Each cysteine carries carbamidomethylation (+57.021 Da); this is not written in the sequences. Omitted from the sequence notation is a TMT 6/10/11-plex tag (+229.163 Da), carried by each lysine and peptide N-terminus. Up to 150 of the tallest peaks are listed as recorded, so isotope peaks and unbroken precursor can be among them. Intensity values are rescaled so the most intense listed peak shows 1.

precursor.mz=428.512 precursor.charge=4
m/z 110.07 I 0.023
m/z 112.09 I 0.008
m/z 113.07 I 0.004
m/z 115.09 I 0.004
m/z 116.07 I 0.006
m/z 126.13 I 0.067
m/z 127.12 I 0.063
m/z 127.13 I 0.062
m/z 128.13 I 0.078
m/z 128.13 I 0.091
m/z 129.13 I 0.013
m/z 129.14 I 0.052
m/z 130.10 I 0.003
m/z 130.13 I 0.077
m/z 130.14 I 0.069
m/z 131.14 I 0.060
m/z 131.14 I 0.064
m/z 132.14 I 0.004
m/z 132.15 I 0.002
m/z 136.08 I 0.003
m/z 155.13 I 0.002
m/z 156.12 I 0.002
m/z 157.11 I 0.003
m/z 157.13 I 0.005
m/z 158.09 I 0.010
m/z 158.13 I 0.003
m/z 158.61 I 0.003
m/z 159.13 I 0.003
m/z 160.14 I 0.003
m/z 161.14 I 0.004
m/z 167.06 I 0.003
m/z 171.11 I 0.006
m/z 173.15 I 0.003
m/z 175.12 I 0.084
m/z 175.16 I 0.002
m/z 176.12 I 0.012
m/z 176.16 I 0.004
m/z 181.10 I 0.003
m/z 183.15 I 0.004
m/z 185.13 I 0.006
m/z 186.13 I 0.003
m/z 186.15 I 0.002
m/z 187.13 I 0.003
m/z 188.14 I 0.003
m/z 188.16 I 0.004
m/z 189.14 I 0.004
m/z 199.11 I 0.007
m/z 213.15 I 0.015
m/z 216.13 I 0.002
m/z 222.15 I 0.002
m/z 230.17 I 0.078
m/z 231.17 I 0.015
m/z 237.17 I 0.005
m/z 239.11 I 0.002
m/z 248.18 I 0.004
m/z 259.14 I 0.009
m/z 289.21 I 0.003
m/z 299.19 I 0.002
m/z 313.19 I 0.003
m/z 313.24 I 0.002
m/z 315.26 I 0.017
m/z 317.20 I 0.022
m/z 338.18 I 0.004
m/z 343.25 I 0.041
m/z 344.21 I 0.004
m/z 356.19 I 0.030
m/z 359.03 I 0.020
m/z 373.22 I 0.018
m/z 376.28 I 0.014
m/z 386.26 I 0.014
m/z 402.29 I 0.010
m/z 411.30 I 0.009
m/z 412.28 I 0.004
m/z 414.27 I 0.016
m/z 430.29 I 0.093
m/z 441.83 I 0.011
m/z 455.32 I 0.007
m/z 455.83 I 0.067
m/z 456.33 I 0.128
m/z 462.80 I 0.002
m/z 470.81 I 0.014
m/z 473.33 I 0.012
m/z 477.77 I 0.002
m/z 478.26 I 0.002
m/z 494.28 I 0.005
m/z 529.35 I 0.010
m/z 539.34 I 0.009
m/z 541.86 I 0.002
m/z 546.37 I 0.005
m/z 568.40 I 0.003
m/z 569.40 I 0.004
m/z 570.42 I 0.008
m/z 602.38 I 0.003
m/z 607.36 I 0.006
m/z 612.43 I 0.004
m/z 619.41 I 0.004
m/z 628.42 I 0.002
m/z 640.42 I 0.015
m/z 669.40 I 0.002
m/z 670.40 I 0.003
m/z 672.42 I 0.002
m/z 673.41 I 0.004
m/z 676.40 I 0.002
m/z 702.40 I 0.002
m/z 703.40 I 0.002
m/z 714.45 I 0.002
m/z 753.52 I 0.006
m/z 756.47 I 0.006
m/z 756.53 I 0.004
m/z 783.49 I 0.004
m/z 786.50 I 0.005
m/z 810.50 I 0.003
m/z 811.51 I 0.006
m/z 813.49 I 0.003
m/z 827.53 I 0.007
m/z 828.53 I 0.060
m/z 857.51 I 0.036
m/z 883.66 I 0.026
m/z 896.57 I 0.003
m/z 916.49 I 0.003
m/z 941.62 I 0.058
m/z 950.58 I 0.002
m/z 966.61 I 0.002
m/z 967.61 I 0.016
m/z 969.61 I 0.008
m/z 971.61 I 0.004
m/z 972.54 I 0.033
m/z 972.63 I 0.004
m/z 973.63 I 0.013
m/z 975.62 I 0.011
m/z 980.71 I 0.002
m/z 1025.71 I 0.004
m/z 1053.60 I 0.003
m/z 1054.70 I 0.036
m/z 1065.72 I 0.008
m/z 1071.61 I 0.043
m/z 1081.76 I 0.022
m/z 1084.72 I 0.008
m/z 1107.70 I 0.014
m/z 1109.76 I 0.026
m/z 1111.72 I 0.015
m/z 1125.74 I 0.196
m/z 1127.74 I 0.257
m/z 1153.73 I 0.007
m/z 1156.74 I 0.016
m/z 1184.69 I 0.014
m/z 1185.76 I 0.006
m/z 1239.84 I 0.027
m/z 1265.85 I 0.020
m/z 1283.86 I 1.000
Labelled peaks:
- 175.12: y1 +R
- 619.41: y3 +SK
- 756.47: y4 +H
- 857.51: y5 +T
- 972.54: y6 +D
- 1071.61: y7 +V
- 1184.69: y8 +L
- 317.20: b1 +S
- 430.29: b2 +L
- 640.42: b4 +PL
- 157.11: y1-H2O
- 158.09: y1-NH3
- 602.38: y3-NH3
- 477.77: y6-H2O^2
- 478.26: y6-NH3^2
- 1053.60: y7-H2O
- 412.28: b2-H2O
- 289.21: a1
- 402.29: a2
- 612.43: a4
- 110.07: imm(H)
- 112.09: imm(R-NH3)
- 230.17: cleaved tag
- 126.13: reporter ion
- 127.12: reporter ion
- 127.13: reporter ion
- 128.13: reporter ion
- 128.13: reporter ion
- 129.13: reporter ion
- 129.14: reporter ion
- 130.13: reporter ion
- 130.14: reporter ion
- 131.14: reporter ion
- 131.14: reporter ion
- 132.14: reporter ion+i
- 132.15: reporter ion+i
- 176.12: y1+i
- 231.17: cleaved tag+i
ID: SLPLVDTHSKR
Certainty: 90%
Other candidates: none
Molecular formula: C70[13C]8H133N19[15N]2O21
Explained intensity: 33%
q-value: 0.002
Protein match: Vimentin (VIM, P08670)
Protein positions: 430-440
Observed mass: 1710.019 Da

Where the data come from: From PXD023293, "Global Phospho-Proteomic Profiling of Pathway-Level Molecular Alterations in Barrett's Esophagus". Species: Homo sapiens. The proteins were cleaved with trypsin. The measurements were made on Q Exactive HF-X. These are deconvoluted peaks, so an ion of higher charge, the precursor included, can appear at its 1+ m/z.